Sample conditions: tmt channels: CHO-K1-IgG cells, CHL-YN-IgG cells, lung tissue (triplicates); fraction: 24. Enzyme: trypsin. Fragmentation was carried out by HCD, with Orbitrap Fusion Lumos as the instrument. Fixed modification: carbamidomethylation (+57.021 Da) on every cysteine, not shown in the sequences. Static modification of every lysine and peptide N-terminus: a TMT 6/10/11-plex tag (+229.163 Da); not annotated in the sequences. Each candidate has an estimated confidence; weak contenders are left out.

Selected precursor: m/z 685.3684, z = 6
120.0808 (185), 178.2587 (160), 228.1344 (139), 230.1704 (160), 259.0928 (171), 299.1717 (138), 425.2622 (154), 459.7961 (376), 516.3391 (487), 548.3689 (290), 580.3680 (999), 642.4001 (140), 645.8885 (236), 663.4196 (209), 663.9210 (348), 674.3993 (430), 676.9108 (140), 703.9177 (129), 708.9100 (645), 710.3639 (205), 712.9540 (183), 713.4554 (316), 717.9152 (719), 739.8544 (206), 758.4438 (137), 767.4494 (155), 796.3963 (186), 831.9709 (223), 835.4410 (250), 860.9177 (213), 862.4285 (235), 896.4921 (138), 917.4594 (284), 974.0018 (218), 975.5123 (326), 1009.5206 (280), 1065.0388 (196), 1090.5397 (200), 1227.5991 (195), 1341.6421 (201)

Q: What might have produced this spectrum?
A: {"KM(+15.99)ALIQMGSVEEAVQALIELHNHDLGENHHLR": "99%"}

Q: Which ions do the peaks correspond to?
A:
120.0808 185 none
178.2587 160 none
228.1344 139 VQ internal
230.1704 160 tag ion
259.0928 171 EE internal
299.1717 138 AVQ internal
425.2622 154 y3
459.7961 376 b4++
516.3391 487 b5++
548.3689 290 none
580.3680 999 b6++
642.4001 140 none
645.8885 236 b7++
663.4196 209 none
663.9210 348 none
674.3993 430 b8++
676.9108 140 none
703.9177 129 none
708.9100 645 b9-H2O++
710.3639 205 none
712.9540 183 none
713.4554 316 none
717.9152 719 b9++
739.8544 206 y12++
758.4438 137 b10-H2O++
767.4494 155 b10++
796.3963 186 y13++
831.9709 223 b11++
835.4410 250 none
860.9177 213 y14++
862.4285 235 y7
896.4921 138 b12++
917.4594 284 y15++
974.0018 218 y16++
975.5123 326 y8
1009.5206 280 y17++
1065.0388 196 y18-NH3++
1090.5397 200 y9
1227.5991 195 y10
1341.6421 201 y11